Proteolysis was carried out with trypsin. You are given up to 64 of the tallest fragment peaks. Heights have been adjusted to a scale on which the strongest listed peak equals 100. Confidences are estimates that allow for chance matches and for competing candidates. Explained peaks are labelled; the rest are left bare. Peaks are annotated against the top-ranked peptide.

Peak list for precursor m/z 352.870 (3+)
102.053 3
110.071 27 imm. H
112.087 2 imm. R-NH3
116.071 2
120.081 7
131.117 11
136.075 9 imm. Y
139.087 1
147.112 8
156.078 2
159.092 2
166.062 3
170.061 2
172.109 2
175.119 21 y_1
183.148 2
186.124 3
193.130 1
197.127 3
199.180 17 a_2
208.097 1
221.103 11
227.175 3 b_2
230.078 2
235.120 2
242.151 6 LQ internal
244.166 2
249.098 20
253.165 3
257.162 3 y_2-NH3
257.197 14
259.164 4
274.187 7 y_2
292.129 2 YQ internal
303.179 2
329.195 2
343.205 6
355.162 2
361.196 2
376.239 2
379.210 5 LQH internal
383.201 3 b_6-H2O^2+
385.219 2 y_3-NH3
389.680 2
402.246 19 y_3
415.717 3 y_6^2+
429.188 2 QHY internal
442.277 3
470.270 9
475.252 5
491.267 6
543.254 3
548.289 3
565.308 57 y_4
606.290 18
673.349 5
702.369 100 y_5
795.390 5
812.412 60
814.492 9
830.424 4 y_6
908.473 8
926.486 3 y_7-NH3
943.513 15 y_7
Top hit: LLQHYQVR 0.99
Molecular formula: C48H77N15O12 | Theoretical neutral mass: 1055.5876 Da | Matched intensity: 54% | Cleavages seen: 7 of 7 | Precursor neutral mass: 1055.588 Da | Order not fixed by the main ion series: none